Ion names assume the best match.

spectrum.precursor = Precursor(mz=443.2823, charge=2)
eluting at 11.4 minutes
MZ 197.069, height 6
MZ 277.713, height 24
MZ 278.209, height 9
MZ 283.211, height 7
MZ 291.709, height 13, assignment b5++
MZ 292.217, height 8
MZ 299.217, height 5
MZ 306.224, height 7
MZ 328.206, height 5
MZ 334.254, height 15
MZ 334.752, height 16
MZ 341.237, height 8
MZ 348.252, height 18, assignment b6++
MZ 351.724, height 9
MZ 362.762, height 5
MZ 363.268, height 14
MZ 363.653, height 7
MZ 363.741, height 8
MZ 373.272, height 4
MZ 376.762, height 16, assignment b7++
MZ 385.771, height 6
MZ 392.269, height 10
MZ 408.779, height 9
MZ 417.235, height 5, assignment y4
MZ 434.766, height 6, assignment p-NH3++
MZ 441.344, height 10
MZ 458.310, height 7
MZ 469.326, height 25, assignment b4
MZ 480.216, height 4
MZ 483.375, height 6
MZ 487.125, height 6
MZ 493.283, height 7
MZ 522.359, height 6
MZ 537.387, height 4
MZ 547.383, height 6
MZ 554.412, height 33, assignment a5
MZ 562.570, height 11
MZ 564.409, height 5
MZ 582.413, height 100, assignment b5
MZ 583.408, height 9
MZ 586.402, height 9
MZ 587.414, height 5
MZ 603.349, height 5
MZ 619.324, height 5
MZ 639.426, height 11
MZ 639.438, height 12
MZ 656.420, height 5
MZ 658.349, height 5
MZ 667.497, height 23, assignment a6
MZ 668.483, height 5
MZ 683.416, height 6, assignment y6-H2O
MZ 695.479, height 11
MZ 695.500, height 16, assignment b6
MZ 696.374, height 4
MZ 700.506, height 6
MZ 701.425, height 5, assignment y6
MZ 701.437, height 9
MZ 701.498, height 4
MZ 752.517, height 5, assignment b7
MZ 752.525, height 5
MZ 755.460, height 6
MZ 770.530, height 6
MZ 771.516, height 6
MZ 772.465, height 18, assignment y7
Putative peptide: LARKLIGD (0.99)
Modified residues: none
Formula: C39H72N12O11
Mass error: +6.4 ppm
Intensity explained: 43%
Order not shown by the fragments: R3-K4

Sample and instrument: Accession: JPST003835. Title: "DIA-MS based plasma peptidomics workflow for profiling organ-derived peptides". organism=Mus musculus. Experimental condition: material: liver; extract: endogenous peptide extract. The peptides were not produced by a protease digestion step. The peptides were measured on timsTOF HT.